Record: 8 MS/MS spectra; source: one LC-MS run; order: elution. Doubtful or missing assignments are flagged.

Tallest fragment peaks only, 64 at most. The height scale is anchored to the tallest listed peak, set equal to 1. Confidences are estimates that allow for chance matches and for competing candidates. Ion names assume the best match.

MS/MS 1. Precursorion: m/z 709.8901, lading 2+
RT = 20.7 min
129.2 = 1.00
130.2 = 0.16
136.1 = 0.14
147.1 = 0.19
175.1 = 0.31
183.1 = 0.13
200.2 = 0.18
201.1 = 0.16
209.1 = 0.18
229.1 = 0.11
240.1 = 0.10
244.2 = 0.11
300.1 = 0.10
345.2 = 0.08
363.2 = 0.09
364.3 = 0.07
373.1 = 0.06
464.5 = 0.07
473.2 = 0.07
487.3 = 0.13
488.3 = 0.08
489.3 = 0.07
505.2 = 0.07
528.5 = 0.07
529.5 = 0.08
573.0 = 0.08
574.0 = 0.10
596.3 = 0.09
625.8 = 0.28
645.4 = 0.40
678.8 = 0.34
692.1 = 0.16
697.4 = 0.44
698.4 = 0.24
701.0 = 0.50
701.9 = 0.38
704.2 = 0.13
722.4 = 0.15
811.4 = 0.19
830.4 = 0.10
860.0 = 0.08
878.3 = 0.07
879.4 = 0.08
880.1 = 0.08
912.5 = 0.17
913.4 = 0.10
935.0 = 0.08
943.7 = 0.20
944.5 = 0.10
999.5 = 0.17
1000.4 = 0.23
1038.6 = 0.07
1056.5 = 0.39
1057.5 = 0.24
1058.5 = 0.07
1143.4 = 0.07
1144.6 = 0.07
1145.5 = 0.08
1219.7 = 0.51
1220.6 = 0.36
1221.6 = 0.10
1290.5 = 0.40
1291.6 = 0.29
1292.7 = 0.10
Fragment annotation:
mz,ion
136.1,imm Y
175.1,y1
183.1,b2-NH3
200.2,b2
345.2,b3-H2O
363.2,b3
373.1,y3
487.3,y4
697.4,y6
698.4,y6+i
701.0,prec-H2O(2+)
722.4,b7
811.4,y7
912.5,y8
913.4,y8+i
999.5,y9
1038.6,y10-H2O
1056.5,y10
1057.5,y10+i
1145.5,b11
1219.7,y11
1220.6,y11+i
1290.5,y12
1291.6,y12+i
Peptide matches:
#1 KAYGSTNPINVVR, 0.99
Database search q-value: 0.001

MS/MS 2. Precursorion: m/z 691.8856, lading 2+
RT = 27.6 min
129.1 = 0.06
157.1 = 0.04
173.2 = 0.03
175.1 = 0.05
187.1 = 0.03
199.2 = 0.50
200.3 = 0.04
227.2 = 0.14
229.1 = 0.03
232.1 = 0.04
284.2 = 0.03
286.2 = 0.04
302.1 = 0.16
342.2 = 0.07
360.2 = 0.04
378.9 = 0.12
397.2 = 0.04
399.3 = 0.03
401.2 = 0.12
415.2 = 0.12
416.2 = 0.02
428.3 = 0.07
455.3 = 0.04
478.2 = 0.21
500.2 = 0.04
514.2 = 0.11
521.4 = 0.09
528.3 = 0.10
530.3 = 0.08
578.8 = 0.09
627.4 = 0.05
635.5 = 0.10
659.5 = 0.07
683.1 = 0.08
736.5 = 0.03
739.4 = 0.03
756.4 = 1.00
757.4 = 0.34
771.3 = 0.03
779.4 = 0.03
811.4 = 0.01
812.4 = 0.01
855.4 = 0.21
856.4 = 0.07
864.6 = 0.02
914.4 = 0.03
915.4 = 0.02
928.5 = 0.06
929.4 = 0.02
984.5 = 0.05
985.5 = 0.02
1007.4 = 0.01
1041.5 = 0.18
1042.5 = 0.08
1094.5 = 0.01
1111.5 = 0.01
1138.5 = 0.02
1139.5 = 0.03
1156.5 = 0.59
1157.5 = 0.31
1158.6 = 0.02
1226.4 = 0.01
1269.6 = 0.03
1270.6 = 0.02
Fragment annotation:
mz,ion
157.1,y1-H2O
175.1,y1
199.2,a2
227.2,b2
232.1,y2
360.2,y3
378.9,y7(2+)
399.3,b4
428.3,y8(2+)
455.3,y4-H2O
500.2,a5
521.4,y10(2+)
528.3,b5
530.3,y5
578.8,y11(2+)
627.4,b6
635.5,y12(2+)
659.5,y6
683.1,prec-H2O(2+)
739.4,y7-NH3
756.4,y7
757.4,y7+i
855.4,y8
856.4,y8+i
984.5,y9
985.5,y9+i
1041.5,y10
1042.5,y10+i
1138.5,y11-H2O
1139.5,y11-NH3
1156.5,y11
1157.5,y11+i
1269.6,y12
1270.6,y12+i
Peptide matches:
#1 IIN[+0.9840]GEVPEGLKGR, 0.99
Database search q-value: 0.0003

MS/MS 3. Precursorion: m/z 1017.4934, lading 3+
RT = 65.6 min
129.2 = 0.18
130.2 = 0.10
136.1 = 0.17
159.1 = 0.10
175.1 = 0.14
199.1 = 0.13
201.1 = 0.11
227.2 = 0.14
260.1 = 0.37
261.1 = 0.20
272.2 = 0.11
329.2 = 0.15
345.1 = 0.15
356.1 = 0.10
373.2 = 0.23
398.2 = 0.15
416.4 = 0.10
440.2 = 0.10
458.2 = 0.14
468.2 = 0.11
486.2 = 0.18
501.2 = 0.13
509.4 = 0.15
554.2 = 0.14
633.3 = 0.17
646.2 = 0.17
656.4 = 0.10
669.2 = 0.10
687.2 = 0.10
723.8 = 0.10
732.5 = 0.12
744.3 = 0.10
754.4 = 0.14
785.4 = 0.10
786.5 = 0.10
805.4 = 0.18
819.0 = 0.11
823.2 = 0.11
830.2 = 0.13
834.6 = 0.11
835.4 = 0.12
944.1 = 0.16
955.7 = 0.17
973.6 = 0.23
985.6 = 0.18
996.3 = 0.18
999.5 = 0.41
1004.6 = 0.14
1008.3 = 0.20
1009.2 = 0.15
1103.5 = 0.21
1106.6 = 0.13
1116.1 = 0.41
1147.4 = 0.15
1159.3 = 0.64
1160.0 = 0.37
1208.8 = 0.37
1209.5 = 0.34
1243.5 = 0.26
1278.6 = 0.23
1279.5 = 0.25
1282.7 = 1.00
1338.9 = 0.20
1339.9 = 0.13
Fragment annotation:
mz,ion
175.1,y1
260.1,b3
345.1,a4
373.2,b4
458.2,a5
468.2,b5-H2O
486.2,b5
509.4,y8(2+)
633.3,b6
732.5,b7
805.4,y6
973.6,y17(2+)
999.5,y8-H2O
1116.1,y20(2+)
1159.3,y21(2+)
1208.8,y22(2+)
1243.5,y10
1282.7,y23(2+)
Peptide matches:
#1 SGDLLFVSGQ[+0.9840]VGSREDGTPEPDFQQQVR isolated at M+1, 0.60
#2 SGDLLFVSGQVGSREDGTPEPDFQQQVR isolated at M+2, 0.25
Deamidation and a 13C precursor both add about 1 Da.

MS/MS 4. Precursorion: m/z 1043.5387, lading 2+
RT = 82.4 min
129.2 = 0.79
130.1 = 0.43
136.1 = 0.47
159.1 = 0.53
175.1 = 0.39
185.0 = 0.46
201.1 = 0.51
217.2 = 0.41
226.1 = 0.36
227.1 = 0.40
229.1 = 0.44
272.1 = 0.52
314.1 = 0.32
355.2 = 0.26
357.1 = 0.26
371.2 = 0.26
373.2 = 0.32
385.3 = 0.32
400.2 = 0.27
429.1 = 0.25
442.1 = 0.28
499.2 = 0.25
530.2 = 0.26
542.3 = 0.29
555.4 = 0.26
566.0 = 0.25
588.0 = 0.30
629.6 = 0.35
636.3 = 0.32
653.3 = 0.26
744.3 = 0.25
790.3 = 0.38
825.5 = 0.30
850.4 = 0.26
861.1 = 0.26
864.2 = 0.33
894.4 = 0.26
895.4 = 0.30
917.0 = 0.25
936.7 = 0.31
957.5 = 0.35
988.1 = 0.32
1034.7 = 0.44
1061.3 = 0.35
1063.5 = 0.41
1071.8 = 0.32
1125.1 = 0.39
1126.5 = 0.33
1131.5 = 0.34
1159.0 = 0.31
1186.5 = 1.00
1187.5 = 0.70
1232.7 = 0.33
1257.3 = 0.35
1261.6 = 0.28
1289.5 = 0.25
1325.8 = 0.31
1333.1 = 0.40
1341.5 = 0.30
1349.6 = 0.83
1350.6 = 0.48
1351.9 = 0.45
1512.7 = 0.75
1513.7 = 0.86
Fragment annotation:
mz,ion
136.1,imm Y
175.1,y1
217.2,a2
227.1,b2-H2O
272.1,y2
355.2,b3-H2O
373.2,b3
385.3,y3
442.1,b4-H2O
555.4,b5-H2O
957.5,y9
1186.5,y12
1187.5,y12+i
1341.5,b12-NH3
1349.6,y13
1350.6,y13+i
1512.7,y14
1513.7,y14+i
Peptide matches:
#1 LMQSIYYGTAETAASILPR isolated at M+1, 0.99
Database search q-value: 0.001

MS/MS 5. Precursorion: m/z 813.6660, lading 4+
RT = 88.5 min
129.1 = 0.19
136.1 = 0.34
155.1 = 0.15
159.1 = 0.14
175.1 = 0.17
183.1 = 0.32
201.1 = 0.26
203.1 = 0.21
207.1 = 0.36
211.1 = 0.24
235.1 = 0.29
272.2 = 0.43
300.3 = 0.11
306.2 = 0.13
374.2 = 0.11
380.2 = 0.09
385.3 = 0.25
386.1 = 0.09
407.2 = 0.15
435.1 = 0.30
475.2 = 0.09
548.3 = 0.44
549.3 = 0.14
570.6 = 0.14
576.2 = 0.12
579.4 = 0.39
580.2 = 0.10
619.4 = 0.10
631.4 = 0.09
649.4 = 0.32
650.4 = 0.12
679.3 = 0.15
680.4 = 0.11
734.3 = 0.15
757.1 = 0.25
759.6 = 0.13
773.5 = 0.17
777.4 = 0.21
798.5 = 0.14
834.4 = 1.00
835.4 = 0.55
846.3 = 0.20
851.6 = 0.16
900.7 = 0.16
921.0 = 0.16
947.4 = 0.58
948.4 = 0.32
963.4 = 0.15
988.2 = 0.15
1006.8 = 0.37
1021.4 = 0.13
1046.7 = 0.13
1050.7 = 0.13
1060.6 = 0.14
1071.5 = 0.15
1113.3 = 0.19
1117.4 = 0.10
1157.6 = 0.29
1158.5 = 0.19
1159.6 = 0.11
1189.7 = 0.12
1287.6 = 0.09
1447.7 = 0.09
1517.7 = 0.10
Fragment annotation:
mz,ion
136.1,imm Y
159.1,imm W
175.1,y1
207.1,a2
235.1,b2
272.2,y2
306.2,b3
385.3,y3
386.1,y3+i
435.1,b4
548.3,y4 or b5
579.4,y10(2+)
631.4,y5-H2O
649.4,y5
650.4,y5+i
734.3,b6
759.6,b13(2+)
777.4,y6
834.4,y7
835.4,y7+i
851.6,b15-H2O(2+)
947.4,y8
948.4,y8+i
1060.6,y9
1071.5,y19-H2O(2+)
1157.6,y10
1158.5,y10+i
1517.7,b13
Peptide matches:
#1 AYAEIWLDQEKVATTDEEPILGQTYLPR isolated at M+2, 0.99
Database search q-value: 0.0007

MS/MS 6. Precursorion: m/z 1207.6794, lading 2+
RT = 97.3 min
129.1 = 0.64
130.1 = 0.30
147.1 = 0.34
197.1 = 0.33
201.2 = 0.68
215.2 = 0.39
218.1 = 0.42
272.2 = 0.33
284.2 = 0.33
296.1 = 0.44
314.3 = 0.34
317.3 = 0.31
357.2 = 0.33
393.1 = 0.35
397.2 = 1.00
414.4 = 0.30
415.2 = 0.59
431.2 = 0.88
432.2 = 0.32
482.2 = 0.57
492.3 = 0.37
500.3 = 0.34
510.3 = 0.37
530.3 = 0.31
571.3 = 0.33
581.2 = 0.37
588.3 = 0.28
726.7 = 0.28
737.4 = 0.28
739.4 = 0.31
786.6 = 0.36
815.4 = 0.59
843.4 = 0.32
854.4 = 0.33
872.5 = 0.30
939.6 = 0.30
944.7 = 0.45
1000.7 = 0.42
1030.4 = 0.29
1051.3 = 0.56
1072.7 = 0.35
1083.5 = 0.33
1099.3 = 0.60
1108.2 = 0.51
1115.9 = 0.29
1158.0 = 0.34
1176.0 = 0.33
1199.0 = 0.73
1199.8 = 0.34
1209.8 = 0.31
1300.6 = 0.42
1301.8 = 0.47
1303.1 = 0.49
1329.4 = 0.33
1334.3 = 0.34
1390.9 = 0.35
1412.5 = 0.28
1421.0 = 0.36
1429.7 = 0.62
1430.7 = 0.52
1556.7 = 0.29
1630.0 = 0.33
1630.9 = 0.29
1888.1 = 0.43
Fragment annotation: none
Peptide matches: unidentified

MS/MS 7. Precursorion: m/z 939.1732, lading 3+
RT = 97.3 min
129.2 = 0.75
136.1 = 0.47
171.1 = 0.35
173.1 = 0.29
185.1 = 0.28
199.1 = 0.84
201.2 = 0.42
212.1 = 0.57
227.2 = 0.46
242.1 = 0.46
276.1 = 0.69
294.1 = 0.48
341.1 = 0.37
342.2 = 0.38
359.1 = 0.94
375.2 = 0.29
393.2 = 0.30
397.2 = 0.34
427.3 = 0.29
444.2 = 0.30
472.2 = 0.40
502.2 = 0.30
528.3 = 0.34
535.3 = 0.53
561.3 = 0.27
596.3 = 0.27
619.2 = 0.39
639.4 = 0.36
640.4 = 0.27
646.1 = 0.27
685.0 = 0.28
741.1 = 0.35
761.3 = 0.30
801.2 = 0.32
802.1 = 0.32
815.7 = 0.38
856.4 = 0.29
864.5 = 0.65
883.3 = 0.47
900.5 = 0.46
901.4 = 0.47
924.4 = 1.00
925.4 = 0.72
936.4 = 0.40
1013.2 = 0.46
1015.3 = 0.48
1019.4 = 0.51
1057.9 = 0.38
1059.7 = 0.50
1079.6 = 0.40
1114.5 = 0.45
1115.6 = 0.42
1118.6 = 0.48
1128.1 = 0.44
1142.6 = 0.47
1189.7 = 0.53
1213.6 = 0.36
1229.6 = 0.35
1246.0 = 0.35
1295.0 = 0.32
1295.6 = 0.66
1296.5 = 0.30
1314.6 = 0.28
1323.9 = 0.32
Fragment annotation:
mz,ion
199.1,a2
227.2,b2
276.1,y2
535.3,y5
761.3,y7
901.4,y16(2+) or y24(3+)
936.4,y17(2+)
1059.7,y19(2+)
1114.5,y10
1189.7,y21(2+)
1213.6,b22(2+)
1229.6,y11
1295.6,y23(2+)
Peptide matches:
#1 LLPNFIFVANIESKDPQQIISGN[+0.9840]EK, 0.85
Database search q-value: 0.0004

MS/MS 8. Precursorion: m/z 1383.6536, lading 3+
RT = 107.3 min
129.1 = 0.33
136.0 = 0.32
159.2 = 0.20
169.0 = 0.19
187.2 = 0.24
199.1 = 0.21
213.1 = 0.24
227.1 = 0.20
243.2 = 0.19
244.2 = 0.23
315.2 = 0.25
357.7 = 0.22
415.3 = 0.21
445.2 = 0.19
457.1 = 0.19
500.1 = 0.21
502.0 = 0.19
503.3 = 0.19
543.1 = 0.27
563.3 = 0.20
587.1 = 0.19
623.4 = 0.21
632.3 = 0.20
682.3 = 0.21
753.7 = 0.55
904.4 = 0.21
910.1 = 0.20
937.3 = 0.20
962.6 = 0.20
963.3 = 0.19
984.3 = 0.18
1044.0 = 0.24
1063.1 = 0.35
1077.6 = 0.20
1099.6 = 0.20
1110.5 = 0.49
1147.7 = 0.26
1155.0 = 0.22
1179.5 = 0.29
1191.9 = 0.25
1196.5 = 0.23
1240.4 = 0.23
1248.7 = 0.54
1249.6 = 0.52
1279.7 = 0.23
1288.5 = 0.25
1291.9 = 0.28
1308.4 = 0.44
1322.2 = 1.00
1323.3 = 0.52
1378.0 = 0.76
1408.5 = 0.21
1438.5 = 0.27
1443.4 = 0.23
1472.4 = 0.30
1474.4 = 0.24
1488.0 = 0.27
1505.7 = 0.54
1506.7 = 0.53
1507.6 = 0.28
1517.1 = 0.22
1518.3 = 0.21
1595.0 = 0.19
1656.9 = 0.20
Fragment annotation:
mz,ion
129.1,y1-H2O
136.0,imm Y
159.2,a2
169.0,b2-H2O
187.2,b2
227.1,y2-NH3
244.2,y2
315.2,b3
753.7,y15(2+)
962.6,y10
1063.1,b27(3+)
1110.5,b19(2+)
1191.9,b20(2+)
1248.7,b21(2+)
1288.5,y23(2+)
1322.2,b22(2+)
1408.5,y14
1474.4,y26(2+)
1505.7,y15
1506.7,y15+i
1656.9,b15-H2O
Peptide matches:
#1 DAQVLDELMGERTDTFLFHYNFPPYSVGETGMVGSPK isolated at M+1, 0.90
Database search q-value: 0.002

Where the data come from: Proteolytic enzyme: trypsin. MS2 spectra: HCD, acquired on Orbitrap Fusion. Fragment masses are of low resolution, good to about 0.5 m/z.